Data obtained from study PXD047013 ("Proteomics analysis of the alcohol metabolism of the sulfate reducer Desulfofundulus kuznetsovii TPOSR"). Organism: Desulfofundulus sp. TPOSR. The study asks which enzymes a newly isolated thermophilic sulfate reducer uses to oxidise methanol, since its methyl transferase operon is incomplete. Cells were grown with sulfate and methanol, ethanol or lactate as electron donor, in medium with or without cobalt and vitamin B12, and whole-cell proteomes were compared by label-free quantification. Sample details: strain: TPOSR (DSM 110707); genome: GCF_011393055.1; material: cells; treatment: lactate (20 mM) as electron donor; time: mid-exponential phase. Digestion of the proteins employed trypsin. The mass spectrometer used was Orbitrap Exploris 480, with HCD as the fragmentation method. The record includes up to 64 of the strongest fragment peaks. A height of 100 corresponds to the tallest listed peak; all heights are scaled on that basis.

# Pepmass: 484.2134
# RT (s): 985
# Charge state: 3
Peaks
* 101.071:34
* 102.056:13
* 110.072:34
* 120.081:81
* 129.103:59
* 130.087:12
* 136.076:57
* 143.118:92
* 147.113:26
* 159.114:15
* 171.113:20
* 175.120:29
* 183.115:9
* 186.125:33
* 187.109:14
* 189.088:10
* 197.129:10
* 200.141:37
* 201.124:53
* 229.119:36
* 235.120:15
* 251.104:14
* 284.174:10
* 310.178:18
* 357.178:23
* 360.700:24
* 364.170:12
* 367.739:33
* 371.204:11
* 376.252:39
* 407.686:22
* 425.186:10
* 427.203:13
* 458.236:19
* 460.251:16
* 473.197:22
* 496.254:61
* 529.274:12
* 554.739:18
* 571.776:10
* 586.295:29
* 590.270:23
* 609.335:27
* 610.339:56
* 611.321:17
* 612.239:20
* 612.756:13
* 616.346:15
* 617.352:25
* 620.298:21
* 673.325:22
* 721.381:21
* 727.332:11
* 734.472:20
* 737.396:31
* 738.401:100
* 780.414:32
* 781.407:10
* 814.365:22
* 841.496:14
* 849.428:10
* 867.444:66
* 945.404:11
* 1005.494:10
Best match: NLDYMSHYHDR - firm
Calculated monoisotopic mass: 1449.6095 Da; Precursor mass error: +6.1 ppm; Explained intensity: 17%; Residues the ladder does not order: N1-D3, H9-D10
What each peak is: imm H (110.072) | imm Y (136.076) | y1 (175.120) | a2 (200.141) | y5^2 (364.170) | y6^2 (407.686) | y3 (427.203) | y8^2 (554.739) | y4 (590.270) | y5 (727.332) | y6 (814.365) | y7 (945.404)